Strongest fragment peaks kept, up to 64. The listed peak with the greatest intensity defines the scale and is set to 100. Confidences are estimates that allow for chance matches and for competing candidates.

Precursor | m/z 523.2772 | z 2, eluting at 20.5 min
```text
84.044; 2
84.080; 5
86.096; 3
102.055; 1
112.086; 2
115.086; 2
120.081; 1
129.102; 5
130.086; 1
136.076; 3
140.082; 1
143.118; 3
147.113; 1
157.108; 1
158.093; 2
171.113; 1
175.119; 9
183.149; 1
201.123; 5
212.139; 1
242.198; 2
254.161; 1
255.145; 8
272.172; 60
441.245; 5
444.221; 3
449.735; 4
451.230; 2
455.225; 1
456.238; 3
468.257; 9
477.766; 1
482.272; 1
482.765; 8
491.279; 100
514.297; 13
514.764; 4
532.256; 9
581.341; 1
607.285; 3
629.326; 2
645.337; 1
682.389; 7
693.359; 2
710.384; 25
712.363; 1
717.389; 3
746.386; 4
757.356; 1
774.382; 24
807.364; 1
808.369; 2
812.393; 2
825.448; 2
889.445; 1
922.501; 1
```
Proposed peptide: RLM(ox)DLEPR, probability 99%
Modifications: oxidation on M3
Precursor error: +1.2 ppm
Intensity explained: 78%
Cleavages seen: 6 of 7
Protein: Magnesium transporter (KIW84_057140, A0A9D4X523)
Protein positions: 248-255
Precursor neutral mass: 1044.540 Da
Peak identities:
```text
84.044; 2 <immonium E-H2O>
84.080; 5 <n/a>
86.096; 3 <immonium L/I>
102.055; 1 <immonium E>
112.086; 2 <immonium R-NH3>
115.086; 2 <n/a>
120.081; 1 <n/a>
129.102; 5 <n/a>
130.086; 1 <n/a>
136.076; 3 <n/a>
140.082; 1 <n/a>
143.118; 3 <n/a>
147.113; 1 <n/a>
157.108; 1 <y(1)-H2O>
158.093; 2 <y(1)-NH3>
171.113; 1 <n/a>
175.119; 9 <y(1)>
183.149; 1 <n/a>
201.123; 5 <n/a>
212.139; 1 <n/a>
242.198; 2 <a(2)>
254.161; 1 <y(2)-H2O>
255.145; 8 <y(2)-NH3>
272.172; 60 <y(2)>
441.245; 5 <n/a>
444.221; 3 <n/a>
449.735; 4 <n/a>
451.230; 2 <n/a>
455.225; 1 <n/a>
456.238; 3 <n/a>
468.257; 9 <b(4)-CH4SO>
477.766; 1 <n/a>
482.272; 1 <n/a>
482.765; 8 <n/a>
491.279; 100 <precursor-CH4SO^2>
514.297; 13 <y(4)>
514.764; 4 <precursor-NH3^2>
532.256; 9 <b(4)>
581.341; 1 <b(5)-CH4SO>
607.285; 3 <n/a>
629.326; 2 <y(5)>
645.337; 1 <b(5)>
682.389; 7 <n/a>
693.359; 2 <n/a>
710.384; 25 <b(6)-CH4SO>
712.363; 1 <y(6)-CH4SO>
717.389; 3 <n/a>
746.386; 4 <a(6)>
757.356; 1 <b(6)-NH3>
774.382; 24 <b(6)>
807.364; 1 <n/a>
808.369; 2 <n/a>
812.393; 2 <n/a>
825.448; 2 <y(7)-CH4SO>
889.445; 1 <y(7)>
922.501; 1 <n/a>
```

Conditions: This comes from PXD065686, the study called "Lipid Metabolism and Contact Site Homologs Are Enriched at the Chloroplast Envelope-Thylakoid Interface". The sample is from Lathyrus oleraceus. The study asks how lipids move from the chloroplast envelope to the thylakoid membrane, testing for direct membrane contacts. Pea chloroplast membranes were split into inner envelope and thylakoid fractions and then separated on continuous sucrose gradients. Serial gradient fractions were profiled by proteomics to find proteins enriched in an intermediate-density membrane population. Conditions of this sample: material: chloroplast membrane fraction; extract: sucrose gradient membrane fraction, in-gel tryptic digest. Protease: trypsin. These spectra were measured on Orbitrap Eclipse.